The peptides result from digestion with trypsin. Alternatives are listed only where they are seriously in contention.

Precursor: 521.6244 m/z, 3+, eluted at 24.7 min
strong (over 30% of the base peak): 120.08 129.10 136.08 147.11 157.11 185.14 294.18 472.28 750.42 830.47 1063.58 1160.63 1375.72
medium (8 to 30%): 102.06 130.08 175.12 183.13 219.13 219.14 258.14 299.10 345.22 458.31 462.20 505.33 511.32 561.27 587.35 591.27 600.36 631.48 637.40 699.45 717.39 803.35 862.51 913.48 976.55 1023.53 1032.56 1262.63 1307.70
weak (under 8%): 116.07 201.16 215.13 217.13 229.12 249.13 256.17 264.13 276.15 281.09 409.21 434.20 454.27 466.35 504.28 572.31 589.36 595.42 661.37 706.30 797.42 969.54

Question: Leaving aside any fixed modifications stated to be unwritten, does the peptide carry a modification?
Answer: No, none to report.

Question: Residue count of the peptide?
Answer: Peptide length = 14 residues.

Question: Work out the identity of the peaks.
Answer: 147.11 (y1), 276.15 (y2), 472.28 (y4), 600.36 (y5), 699.45 (y6), 862.51 (y7), 976.55 (y8), 1063.58 (y9), 1160.63 (y10), 1307.70 (y11), 256.17 (b3), 258.14 (y2-H2O), 454.27 (y4-H2O), 572.31 (y10-NH3²⁺), 129.10 (a2), 229.12 (VE internal), 462.20 (PSNY internal), 561.27 (PSNYV internal), 102.06 (imm. E), 120.08 (imm. F), 136.08 (imm. Y)

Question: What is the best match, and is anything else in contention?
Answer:
1) VGVFPSNYVKPVEK - high

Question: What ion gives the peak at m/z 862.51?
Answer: That's y7 at m/z 862.51, in other words the last 7 residues (YVKPVEK), charge 1+.

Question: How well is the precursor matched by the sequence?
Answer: The theoretical value, m/z 521.6241, yields a relative error of +0.6 ppm.

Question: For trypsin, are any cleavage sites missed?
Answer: Zero missed sites.